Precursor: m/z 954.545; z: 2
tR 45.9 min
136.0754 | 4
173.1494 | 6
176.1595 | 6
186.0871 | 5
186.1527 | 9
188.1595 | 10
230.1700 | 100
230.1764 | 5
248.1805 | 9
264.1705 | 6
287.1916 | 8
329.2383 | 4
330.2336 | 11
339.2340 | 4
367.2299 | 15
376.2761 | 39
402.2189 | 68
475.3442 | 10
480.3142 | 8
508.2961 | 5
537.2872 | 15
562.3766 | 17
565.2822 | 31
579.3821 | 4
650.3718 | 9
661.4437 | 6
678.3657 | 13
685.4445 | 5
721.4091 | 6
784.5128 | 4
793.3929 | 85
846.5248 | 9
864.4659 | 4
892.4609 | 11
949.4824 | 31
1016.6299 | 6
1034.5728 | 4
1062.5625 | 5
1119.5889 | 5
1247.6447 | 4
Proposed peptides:
  [TMT6plex]-GDYLDVGIGQVSVK[TMT6plex], confident
Molecular formula: C80[13C]8H144N18[15N]2O26; Monoisotopic mass: 1907.0770 Da; Intensity explained: 81%; Bonds covered: 13 of 13; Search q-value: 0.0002; Order taken from the database: none
Matched peaks:
- 136.0754: Imm-Y
- 186.0871: int. GQ
- 230.1700: cleaved tag
- 287.1916: b1
- 376.2761: y1
- 402.2189: b2
- 475.3442: y2
- 537.2872: a3
- 562.3766: y3
- 565.2822: b3
- 650.3718: a4
- 661.4437: y4
- 678.3657: b4
- 793.3929: b5
- 846.5248: y6
- 864.4659: a6
- 892.4609: b6
- 949.4824: b7
- 1016.6299: y8
- 1034.5728: a8
- 1062.5625: b8
- 1119.5889: b9
- 1247.6447: b10

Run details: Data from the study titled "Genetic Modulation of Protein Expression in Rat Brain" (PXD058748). Taxon: Rattus norvegicus. The sample: material: whole brain. Digestion: trypsin. The spectra come from Orbitrap Fusion, and fragmentation was by HCD.